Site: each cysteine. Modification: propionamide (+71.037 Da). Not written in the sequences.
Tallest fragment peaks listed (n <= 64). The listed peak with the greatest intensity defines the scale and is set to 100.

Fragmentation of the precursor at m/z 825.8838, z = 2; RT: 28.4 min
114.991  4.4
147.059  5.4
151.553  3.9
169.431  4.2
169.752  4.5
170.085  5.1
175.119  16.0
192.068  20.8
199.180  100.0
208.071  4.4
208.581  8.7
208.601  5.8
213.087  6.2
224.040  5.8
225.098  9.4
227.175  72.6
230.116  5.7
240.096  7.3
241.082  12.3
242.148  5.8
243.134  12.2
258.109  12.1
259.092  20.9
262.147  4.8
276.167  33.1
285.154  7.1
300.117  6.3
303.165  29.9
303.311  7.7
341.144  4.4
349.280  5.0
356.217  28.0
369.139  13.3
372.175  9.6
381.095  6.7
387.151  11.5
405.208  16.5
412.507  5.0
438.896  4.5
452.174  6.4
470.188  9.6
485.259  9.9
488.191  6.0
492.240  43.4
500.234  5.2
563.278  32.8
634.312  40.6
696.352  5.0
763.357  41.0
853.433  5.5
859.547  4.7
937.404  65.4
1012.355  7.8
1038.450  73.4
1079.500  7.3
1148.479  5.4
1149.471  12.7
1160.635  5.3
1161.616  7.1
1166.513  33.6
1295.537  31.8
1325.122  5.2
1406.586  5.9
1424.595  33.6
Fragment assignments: 175.119 y1 +R; 276.167 y2 +T; 405.208 y3 +E; 492.240 y4 +S; 563.278 y5 +A; 634.312 y6 +A; 763.357 y7 +E; 937.404 y8 +C; 1038.450 y9 +T; 1166.513 y10 +Q; 1424.595 y12 +EE; 227.175 b2 +LL; 356.217 b3 +E; 485.259 b4 +E; 1149.471 y10-17; 1406.586 y12-18; 696.352 b6-18; 199.180 a2; 240.096 internal EQ-18; 241.082 internal EE-18; 243.134 internal LE; 258.109 internal EQ; 259.092 internal EE; 369.139 internal EEQ-18; 372.175 internal LEE; 387.151 internal EEQ; 500.234 internal LEEQ
Putative peptide: LLEEQTCEAASETR (99%)
Modifications: only the fixed ones
Molecular formula: C66H111N19O28S
Bond coverage: 12 of 13
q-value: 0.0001
Protein: A-kinase anchor protein 8 (Akap8, Q9DBR0)
Location: 620-633
Species: Mus musculus
Measured neutral mass: 1649.753 Da
Residues the ladder does not order: none

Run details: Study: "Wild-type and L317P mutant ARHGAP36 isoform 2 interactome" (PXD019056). Source organism: Mus musculus. The sample: strain: NIH-3T3; material: fibroblast cells; treatment: retroviral transduction of ARHGAP36-LAP; time: 24 hours after transduction; medium: DMEM with 10% calf serum; extract: LAP tandem affinity purification (anti-GFP and S-protein beads), on-bead digest. Protease used: trypsin.